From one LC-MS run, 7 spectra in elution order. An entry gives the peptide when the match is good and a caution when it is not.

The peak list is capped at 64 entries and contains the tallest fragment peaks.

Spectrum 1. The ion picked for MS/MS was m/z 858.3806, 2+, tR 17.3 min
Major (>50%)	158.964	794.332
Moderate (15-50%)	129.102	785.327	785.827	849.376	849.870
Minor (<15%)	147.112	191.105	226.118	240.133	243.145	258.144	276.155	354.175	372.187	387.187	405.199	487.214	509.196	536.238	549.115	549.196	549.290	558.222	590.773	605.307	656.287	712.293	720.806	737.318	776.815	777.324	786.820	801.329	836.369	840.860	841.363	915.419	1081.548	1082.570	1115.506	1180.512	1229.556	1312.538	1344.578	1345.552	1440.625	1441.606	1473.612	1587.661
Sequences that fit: not identified

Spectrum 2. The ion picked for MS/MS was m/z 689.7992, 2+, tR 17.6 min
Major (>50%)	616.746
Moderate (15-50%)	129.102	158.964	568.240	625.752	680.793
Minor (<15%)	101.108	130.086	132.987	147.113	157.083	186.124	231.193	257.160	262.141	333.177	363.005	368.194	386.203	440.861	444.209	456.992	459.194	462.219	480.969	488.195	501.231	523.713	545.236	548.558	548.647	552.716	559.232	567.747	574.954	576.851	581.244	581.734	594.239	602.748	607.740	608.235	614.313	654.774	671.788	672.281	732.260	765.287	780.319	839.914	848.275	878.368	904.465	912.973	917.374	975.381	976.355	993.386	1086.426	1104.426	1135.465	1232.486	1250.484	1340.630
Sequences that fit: no peptide assigned

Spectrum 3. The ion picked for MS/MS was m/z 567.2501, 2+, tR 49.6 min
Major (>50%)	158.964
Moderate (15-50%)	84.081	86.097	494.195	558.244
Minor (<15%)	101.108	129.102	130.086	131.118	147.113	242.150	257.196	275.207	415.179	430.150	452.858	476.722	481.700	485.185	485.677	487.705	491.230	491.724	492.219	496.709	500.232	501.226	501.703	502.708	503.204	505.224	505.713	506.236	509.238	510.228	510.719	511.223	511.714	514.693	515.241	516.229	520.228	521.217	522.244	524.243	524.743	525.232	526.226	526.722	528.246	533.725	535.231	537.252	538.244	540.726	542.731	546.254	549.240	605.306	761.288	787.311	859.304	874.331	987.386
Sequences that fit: not identified

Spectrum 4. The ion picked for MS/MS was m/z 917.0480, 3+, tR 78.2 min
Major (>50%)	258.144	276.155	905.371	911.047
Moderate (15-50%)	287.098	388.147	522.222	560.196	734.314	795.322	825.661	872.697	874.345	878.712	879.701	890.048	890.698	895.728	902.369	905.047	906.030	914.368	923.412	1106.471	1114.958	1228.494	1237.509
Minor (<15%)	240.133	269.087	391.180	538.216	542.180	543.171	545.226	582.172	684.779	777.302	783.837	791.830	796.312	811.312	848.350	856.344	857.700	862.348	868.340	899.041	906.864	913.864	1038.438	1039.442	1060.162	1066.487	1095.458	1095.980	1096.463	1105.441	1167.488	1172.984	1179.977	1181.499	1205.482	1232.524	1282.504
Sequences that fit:
* DGNTGDIKEEGTLVDEDKGTDMDEK plus a calcium ion in place of two protons (+37.947 Da), site not determined | probable
Annotated peaks:
258.144: y2-18
269.087: b3-18
276.155: y2
287.098: b3
388.147: b4
391.180: y3
522.222: y4
538.216: internal IKE(ca)E
542.180: b6-18
543.171: b6-17
560.196: b6
684.779: b13^2
734.314: b14^2
777.302: y7-18
791.830: b15^2
795.322: y7
856.344: b16^2
911.047: precursor-18^3
913.864: b17^2
914.368: b17^2 iso1
923.412: y8
1038.438: y9
1039.442: y9 iso1
1095.458: y19^2
1105.441: b21-18^2
1167.488: y10
1172.984: y21-17^2
1179.977: b22^2
1181.499: y21^2
1228.494: b23-18^2
1237.509: b23^2
1282.504: y11

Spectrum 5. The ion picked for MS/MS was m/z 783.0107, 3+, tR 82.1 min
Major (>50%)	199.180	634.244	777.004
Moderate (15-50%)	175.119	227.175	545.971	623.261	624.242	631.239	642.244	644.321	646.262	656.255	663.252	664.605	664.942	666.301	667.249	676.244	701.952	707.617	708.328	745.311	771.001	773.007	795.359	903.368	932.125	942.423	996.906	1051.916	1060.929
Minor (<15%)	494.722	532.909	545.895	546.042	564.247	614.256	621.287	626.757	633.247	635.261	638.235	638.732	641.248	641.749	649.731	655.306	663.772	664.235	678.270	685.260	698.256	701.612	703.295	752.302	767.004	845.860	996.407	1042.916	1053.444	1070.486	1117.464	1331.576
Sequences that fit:
* LLEGEDAHLSSSQFSSGSQSSR with a potassium ion in place of a proton (+37.956 Da) (unlocalised) | probable
Protein: Keratin, type I cytoskeletal 14 (KRT14, P02533)
Annotated peaks:
175.119: y1
199.180: a2
227.175: b2
614.256: y12-17^2
621.287: y6
664.605: y19^3
664.942: y19^3 iso1
666.301: y13^2
703.295: b13^2
707.617: y20^3
708.328: y7
745.311: y21^3
777.004: precursor-18^3
795.359: y8
903.368: b8
942.423: y9
996.407: y19^2
996.906: y19^2 iso1
1051.916: y20-18^2
1053.444: y10-17
1060.929: y20^2
1070.486: y10
1117.464: y21^2
1331.576: y13

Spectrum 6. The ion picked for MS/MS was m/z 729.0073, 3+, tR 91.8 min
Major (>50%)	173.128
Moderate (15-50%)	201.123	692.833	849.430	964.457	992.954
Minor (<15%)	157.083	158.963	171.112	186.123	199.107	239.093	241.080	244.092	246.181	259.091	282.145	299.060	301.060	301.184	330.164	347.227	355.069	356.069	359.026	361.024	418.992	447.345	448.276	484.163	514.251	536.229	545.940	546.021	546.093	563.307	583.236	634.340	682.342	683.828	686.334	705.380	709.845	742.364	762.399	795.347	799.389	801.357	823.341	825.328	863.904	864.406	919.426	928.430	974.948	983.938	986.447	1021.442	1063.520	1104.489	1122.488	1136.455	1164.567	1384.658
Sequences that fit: no reliable match

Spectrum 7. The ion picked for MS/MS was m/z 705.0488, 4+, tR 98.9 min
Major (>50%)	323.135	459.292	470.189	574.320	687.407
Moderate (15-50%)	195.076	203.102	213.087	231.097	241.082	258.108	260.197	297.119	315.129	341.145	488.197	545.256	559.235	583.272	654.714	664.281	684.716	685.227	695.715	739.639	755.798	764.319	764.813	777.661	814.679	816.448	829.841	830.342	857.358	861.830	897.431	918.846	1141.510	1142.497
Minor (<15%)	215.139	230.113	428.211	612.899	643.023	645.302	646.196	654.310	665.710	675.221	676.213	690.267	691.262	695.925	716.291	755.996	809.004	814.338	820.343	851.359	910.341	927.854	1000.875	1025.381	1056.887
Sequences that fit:
* ETQELAKDEDMAEPDNM(ox)EIDAQIK, carrying a calcium ion in place of two protons (+37.947 Da) at an undetermined site | probable
Annotated peaks:
203.102: a2
213.087: b2-18
230.113: internal TQ
231.097: b2
258.108: internal QE
260.197: y2
315.129: internal DAQ
341.145: b3-18
428.211: internal IDAQ
459.292: y4
470.189: b4-18
488.197: b4
574.320: y5
583.272: b5-18
654.310: b6-18
664.281: y11^2
687.407: y6
739.639: y19^3
755.798: y13-17^2
764.319: y13^2
816.448: y7
820.343: y21^3
829.841: y14^2
830.342: y14^2 iso1
861.830: b15-18^2
897.431: b8-18
918.846: b16-18^2
927.854: b16^2
1000.875: y17-17^2
1056.887: b18-18^2
1141.510: b10-18
1142.497: b10-17

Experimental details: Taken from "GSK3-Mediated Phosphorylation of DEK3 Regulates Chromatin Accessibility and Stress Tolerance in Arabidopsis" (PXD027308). Sample origin: Arabidopsis thaliana. Sample details: material: seedling nuclei; time: 10 days old; genotype: DEK3 T313A-GFP (phospho-null); treatment: GFP immunoprecipitation; extract: anti-GFP pull-down of cross-linked nuclear extract. Peptides were produced with trypsin as the protease. Acquisition: HCD on Q Exactive.